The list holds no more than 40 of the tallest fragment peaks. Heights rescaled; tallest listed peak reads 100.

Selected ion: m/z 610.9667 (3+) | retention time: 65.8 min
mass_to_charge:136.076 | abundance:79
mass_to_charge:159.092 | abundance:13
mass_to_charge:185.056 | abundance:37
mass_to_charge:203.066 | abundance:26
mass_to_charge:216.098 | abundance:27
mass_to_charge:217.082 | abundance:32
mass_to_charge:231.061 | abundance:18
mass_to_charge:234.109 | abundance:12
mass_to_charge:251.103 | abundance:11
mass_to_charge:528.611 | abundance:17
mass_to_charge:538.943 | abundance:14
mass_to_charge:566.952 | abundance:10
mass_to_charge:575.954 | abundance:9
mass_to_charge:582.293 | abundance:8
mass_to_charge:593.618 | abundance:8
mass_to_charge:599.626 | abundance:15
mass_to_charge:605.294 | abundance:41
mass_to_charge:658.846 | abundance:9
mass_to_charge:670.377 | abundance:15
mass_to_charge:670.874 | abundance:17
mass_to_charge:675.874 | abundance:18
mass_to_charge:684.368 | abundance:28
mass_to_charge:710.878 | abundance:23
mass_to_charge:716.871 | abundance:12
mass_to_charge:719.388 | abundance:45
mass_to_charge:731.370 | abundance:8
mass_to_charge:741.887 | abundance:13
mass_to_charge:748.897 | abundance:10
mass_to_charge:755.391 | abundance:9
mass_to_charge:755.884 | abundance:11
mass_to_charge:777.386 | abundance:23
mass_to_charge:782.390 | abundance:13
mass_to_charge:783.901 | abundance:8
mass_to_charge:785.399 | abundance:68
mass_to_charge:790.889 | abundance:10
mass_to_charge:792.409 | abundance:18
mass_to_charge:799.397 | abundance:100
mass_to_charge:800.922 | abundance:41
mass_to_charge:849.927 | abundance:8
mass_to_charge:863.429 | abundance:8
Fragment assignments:
Imm-Y: 136.076
Imm-W: 159.092
a2: 203.066
y2-H2O: 216.098
y2-NH3: 217.082
b2: 231.061
y2: 234.109
internal-YS: 251.103
p-NH3(3+): 605.294
y11(2+): 675.874
y12-NH3(2+): 710.878
y12(2+): 719.388
y7: 782.390
b13-NH3(2+): 790.889
y13-NH3(2+): 792.409
b13(2+): 799.397
y13(2+): 800.922
y14-NH3(2+): 849.927
b7: 863.429
Assignment: DDYSLRLWGPRTHQS
Probability correct: 90%
Alternative assignments: n/a
PTMs: none
Molecular formula: C80H119N25O25
Calculated mass: 1829.8809 Da
Intensity explained: 61%
Bond coverage: 6 of 14
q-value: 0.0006
Observed mass: 1829.878 Da

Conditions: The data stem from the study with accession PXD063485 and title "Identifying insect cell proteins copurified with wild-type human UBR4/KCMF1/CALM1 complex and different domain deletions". The sample was obtained from Trichoplusia ni. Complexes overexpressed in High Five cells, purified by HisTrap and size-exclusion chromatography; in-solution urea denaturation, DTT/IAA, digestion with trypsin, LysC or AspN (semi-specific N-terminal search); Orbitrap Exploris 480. Experimental condition: strain: High Five cells; material: purified recombinant human UBR4/KCMF1/CALM1 complex with copurified insect proteins; extract: HisTrap affinity and size-exclusion purification. The peptides result from digestion with Asp-N. The peptide ions were fragmented by HCD; the mass spectrometer was Orbitrap Exploris 480.